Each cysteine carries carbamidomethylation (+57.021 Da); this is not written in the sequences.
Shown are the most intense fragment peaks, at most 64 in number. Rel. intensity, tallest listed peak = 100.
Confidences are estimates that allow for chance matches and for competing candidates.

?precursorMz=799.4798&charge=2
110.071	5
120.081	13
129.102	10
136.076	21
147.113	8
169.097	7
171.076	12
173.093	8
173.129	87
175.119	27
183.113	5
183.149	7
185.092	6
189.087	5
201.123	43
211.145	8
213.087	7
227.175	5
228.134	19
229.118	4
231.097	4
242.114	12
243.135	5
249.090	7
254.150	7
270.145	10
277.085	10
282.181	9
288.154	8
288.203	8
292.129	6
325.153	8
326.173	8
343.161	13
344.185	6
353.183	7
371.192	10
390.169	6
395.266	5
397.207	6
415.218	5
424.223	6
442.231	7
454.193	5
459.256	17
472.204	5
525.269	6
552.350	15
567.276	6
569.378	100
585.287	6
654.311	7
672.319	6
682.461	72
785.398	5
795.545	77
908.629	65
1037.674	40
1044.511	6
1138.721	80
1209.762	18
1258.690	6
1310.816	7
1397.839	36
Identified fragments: int PA (169.097), int ST-H2O (171.076), int TA (173.093), a2 (173.129), y1 (175.119), b2-H2O (183.113), int LP-CO (183.149), int ST (189.087), b2 (201.123), int LP (211.145), int TE-H2O (213.087), int LL (227.175), int TE (231.097), int EL (243.135), b3-H2O (270.145), int LPA (282.181), b3 (288.154), y2 (288.203), b4-H2O (371.192), int LLPA (395.266), int ATEL (415.218), b5-H2O (442.231), y5-NH3 (552.350), y5 (569.378), b7-H2O (672.319), y6 (682.461), b8-H2O (785.398), y7 (795.545), y8 (908.629), y9 (1037.674), y10 (1138.721), y11 (1209.762), y12 (1310.816), y13 (1397.839)
Possible peptides:
1) TVSTATELLLPAILR, 99%
Chemical formula: C72H128N18O22 | Precursor error: -0.0 ppm | Matched intensity: 76% | Measured neutral mass: 1596.945 Da | Order not shown by the fragments: T1-V2, P11-I13

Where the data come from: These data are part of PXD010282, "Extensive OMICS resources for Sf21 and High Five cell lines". Species in the dataset: Spodoptera frugiperda and Trichoplusia ni. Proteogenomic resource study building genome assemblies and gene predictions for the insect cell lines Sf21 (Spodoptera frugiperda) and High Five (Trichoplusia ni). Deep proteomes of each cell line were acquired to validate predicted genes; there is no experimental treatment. Sample details: strain: Sf21; material: cells; extract: tryptic peptides, high pH reversed-phase prefractionated; method: MaxQuant Andromeda peak list, HCD FTMS. The proteins were cleaved with trypsin. Note that fragments of known charge are reported as if singly charged.